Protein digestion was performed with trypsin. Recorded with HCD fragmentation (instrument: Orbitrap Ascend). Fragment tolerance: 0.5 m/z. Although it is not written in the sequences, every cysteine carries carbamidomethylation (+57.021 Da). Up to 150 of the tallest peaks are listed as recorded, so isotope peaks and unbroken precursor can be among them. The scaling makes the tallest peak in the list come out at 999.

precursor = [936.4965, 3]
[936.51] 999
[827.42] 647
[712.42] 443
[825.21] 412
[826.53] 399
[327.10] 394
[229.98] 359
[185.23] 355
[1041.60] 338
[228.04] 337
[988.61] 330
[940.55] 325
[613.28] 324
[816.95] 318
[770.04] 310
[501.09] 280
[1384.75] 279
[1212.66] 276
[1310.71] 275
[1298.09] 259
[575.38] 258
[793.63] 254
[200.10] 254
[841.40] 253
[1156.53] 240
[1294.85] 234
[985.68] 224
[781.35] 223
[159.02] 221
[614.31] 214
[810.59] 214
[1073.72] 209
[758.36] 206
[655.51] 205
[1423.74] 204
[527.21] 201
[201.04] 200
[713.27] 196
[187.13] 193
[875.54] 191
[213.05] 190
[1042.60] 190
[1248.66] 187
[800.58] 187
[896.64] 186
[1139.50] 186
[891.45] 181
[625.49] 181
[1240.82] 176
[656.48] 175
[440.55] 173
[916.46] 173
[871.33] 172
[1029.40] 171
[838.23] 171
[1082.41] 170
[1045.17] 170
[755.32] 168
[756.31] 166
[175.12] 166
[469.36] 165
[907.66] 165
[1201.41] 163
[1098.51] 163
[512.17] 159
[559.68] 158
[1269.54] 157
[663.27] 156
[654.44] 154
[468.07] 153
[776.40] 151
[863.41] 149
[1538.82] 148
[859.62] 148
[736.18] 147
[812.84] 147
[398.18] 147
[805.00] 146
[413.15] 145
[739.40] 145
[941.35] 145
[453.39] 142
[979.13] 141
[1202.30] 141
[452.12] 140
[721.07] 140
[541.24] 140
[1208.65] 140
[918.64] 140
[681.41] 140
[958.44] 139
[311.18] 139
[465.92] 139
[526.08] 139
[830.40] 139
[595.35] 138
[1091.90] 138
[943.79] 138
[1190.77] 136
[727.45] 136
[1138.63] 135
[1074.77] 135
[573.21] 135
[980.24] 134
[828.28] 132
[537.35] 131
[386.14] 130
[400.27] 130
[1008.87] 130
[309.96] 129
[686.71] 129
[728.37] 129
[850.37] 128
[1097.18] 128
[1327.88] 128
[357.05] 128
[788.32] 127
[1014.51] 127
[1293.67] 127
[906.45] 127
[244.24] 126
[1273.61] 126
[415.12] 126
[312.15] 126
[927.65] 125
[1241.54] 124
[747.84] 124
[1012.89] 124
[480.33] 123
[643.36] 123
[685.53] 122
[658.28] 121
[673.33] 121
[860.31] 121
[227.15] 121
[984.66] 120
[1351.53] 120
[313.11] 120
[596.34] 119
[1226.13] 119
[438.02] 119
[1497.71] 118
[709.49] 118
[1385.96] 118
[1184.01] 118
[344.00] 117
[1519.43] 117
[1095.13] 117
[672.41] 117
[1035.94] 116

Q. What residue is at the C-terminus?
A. Arginine (R).

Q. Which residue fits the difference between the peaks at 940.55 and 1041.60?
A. The gap comes to 101.05. The residue that fits is threonine (T), residue mass 101.05.

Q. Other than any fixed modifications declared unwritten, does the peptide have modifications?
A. Yes. Modification list: a heavy SILAC label on R25.

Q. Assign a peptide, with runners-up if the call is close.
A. {"NLVLTGFSHIDLIDLDTIDVSNLNR[Label:13C(6)15N(4)]": "99%"}

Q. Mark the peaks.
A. y1 at 185.23, y5 at 613.28, y6 at 712.42, y7 at 827.42, y8 at 940.55, y9 at 1041.60, y10 at 1156.53, y12 at 1384.75, y13 at 1497.71, y15²⁺ at 863.41, y17²⁺ at 988.61, b2 at 228.04, b3 at 327.10, b5 at 541.24, b12 at 1310.71, b13 at 1423.74, b14 at 1538.82, b14²⁺ at 770.04, b15²⁺ at 826.53, y5-H2O at 595.35, b7-H2O at 727.45, a2 at 200.10, y6+i at 713.27, y7+i at 828.28, y9+i at 1042.60

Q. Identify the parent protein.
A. SUMO-activating enzyme subunit 2 (UBA2, Q9UBT2), residues 35 to 59.

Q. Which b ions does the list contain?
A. b2, b3, b5, b12, b13, b14 and b15.

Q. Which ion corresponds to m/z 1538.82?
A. m/z 1538.82 is labelled b14, which refers to the first 14 residues (NLVLTGFSHIDLID), charge 1+.